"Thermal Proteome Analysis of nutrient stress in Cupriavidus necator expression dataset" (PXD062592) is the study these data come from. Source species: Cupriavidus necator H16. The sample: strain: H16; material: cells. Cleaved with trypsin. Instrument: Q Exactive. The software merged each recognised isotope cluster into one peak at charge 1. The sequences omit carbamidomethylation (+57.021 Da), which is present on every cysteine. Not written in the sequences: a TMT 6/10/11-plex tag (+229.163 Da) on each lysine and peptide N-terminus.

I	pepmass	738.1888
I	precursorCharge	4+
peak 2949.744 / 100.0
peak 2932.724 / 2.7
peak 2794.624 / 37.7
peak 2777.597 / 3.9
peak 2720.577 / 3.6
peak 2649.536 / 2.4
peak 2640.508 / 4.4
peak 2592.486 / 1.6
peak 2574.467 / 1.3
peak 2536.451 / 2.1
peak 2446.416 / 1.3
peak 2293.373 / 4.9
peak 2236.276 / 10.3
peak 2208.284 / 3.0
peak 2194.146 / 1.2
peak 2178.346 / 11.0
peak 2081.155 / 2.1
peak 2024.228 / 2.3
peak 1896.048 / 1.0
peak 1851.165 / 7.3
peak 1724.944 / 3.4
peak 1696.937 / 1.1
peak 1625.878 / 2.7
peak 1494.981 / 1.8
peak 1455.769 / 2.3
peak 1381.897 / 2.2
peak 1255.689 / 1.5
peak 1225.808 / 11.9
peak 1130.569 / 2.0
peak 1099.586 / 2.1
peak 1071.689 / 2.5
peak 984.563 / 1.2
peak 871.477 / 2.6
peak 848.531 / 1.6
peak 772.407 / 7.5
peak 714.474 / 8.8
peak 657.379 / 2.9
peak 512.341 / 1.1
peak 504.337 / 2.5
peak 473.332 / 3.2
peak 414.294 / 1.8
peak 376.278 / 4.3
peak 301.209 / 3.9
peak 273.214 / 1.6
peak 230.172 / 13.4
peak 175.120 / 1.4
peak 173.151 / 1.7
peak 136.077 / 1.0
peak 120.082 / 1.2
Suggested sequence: ALGADDVIDRAELGVPGKPLQK
Est. probability: 99%
PTMs: only the fixed ones
Calculated mass: 2948.7267 Da
Error: -0.2 ppm
Bond coverage: 15 of 21
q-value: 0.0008
Protein match: Alcohol dehydrogenase (H16_A3330, Q0K6H2)
Residues: 196-217
Species: Cupriavidus necator
Marked peaks: tag ion 230.172, a1 273.214, b1 301.209, y1 376.278, b2 414.294, y2 504.337, internal-PGK 512.341, b5 657.379, y4 714.474, b6 772.407, b7 871.477, b8 984.563, b9 1099.586, y7 1225.808, b10 1255.689, y9 1381.897, b12 1455.769, y10 1494.981, b14 1625.878, b15 1724.944, y13 1851.165, y16 2178.346, a18 2208.284, b18 2236.276, y17 2293.373, b20 2446.416, y20 2536.451, b21 2574.467, y21 2649.536, p 2949.744